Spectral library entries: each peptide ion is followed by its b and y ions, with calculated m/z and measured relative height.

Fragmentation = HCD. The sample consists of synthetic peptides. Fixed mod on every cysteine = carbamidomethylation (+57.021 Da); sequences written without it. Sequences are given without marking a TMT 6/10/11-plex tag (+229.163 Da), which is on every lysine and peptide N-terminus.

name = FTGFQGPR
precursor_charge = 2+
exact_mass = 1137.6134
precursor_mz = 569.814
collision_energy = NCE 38
MZ, Abund, annotation
175.119, 41, y1
272.172, 23, y2
329.193, 26, y3
377.239, 59, b1
457.252, 11, y4
478.286, 31, b2
535.308, 100, b3
604.320, 9, y5
661.342, 33, y6
682.376, 98, b4
762.389, 74, y7
810.435, 72, b5
867.456, 56, b6

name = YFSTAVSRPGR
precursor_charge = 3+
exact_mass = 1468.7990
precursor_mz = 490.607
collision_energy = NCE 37
MZ, Abund, annotation
165.100, 6, y3^2+
175.119, 65, y1
232.140, 5, y2
243.151, 5, y4^2+
286.667, 7, y5^2+
329.193, 100, y3
336.201, 7, y6^2+
371.720, 10, y7^2+
393.234, 52, b1
422.243, 7, y8^2+
465.759, 15, y9^2+
539.294, 60, y10^2+
540.302, 54, b2
571.314, 22, b8^2+
627.334, 49, b3
648.351, 21, b10^2+
671.395, 5, y6
728.382, 71, b4
742.432, 10, y7
799.419, 74, b5
843.480, 9, y8
898.487, 12, b6
930.512, 16, y9
1077.580, 10, y10

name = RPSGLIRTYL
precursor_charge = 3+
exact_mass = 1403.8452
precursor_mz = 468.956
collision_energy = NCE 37
MZ, Abund, annotation
132.102, 72, y1
193.639, 75, b1^2+
285.682, 8, b3^2+
295.165, 36, y2
314.192, 25, b4^2+
370.734, 100, b5^2+
386.271, 22, b1
396.213, 3, y3
427.276, 100, b6^2+
483.324, 28, b2
505.327, 8, b7^2+
510.298, 11, y9^2+
552.314, 78, y4
555.851, 6, b8^2+
627.378, 3, b4
665.398, 92, y5
740.462, 14, b5
778.482, 22, y6
835.504, 42, y7
853.546, 8, b6
922.536, 19, y8
1019.588, 36, y9

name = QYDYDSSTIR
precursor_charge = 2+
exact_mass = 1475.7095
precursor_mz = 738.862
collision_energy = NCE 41
MZ, Abund, annotation
175.119, 92, y1
288.203, 15, y2
358.229, 56, b1
389.251, 8, y3
476.283, 9, y4
521.292, 21, b2
563.315, 100, y5
636.319, 86, b3
678.342, 6, y6
799.382, 17, b4
841.405, 41, y7
914.409, 45, b5
956.432, 8, y8
1001.441, 9, b6
1088.473, 7, b7
1119.495, 10, y9
1189.521, 2, b8

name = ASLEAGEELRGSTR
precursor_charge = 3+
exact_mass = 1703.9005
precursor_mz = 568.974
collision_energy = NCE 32
MZ, Abund, annotation
175.119, 29, y1
276.167, 3, y2
288.664, 2, y5^2+
301.207, 11, b1
345.206, 100, y6^2+
363.199, 4, y3
388.239, 10, b2
409.728, 39, y7^2+
420.220, 27, y4
474.249, 2, y8^2+
501.323, 23, b3
502.760, 3, y9^2+
538.278, 91, y10^2+
602.799, 6, y11^2+
630.366, 71, b4
643.351, 14, b10^2+
659.341, 8, y12^2+
671.862, 2, b11^2+
689.405, 2, y6
701.403, 19, b5
702.857, 23, y13^2+
715.378, 9, b12^2+
758.425, 20, b6
765.902, 34, b13^2+
887.467, 26, b7
1016.510, 28, b8
1129.594, 2, b9

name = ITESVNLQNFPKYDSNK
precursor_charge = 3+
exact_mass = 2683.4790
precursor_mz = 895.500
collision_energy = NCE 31
MZ, Abund, annotation
343.254, 39, b1
376.276, 14, y1
444.302, 12, b2
490.319, 5, y2
573.345, 24, b3
577.351, 71, y3
606.853, 2, y6^2+
655.379, 100, y7^2+
660.377, 21, b4
692.378, 17, y4
728.914, 35, y8^2+
759.445, 27, b5
785.935, 28, y9^2+
849.964, 19, y10^2+
855.441, 25, y5
873.488, 50, b6
906.506, 12, y11^2+
915.530, 20, b12^2+
963.528, 28, y12^2+
986.572, 27, b7
997.062, 11, b13^2+
1013.062, 12, y13^2+
1054.575, 73, b14^2+
1056.578, 28, y14^2+
1098.091, 5, b15^2+
1114.631, 22, b8
1121.099, 12, y15^2+
1171.623, 58, y16^2+
1212.699, 9, y6
1228.673, 55, b9
1309.752, 66, y7
1375.742, 28, b10
1456.820, 9, y8
1570.863, 9, y9
1698.922, 3, y10